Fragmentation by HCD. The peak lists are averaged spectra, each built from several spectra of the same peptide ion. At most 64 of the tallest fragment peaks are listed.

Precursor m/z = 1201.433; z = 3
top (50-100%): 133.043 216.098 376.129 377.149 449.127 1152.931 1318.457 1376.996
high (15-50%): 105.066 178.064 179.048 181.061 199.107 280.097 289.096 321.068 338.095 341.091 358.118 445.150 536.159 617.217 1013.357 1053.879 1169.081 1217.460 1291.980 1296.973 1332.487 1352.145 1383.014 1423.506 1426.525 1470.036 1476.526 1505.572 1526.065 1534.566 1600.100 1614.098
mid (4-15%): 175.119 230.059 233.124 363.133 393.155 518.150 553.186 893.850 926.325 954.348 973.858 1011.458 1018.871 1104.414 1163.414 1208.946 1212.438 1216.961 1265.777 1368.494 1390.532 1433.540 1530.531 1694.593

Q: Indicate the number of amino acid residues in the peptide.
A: Its length is 28 residues.

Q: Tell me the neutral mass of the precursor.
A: Computed: 3601.277 Da. Method: (m/z − 1.00728) × 3.

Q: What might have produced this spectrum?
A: SQC[+57.0215]C[+57.0215]QSVC[+57.0215]C[+57.0215]QPTC[+57.0215]C[+57.0215]RPSC[+57.0215]C[+57.0215]ISSC[+57.0215]C[+57.0215]RPSC[+57.0215]
Certainty: 99%
Close rivals: none close

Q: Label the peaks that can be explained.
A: y1 = 179.05; y3 = 363.13; y7 = 926.33; y8 = 1013.36; y14^2 = 893.85; y15^2 = 973.86; y16^2 = 1053.88; y18^2 = 1152.93; y19^2 = 1216.96; y20^2 = 1296.97; y21^2 = 1377.00; y22^2 = 1426.53; y23^2 = 1470.04; y25^2 = 1614.10; b2 = 216.10; b3 = 376.13; b4 = 536.16; b3-H2O = 358.12; b4-H2O = 518.15; int. QC[+57.0215]C[+57.0215] = 449.13; immonium C(cam) = 133.04; y19^2 isotope = 1217.46

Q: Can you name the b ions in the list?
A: b2, b3 and b4.

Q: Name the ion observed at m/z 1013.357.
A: The annotation at m/z 1013.357 is y8, which stands for the last 8 residues (SSCCRPSC), charge 1+.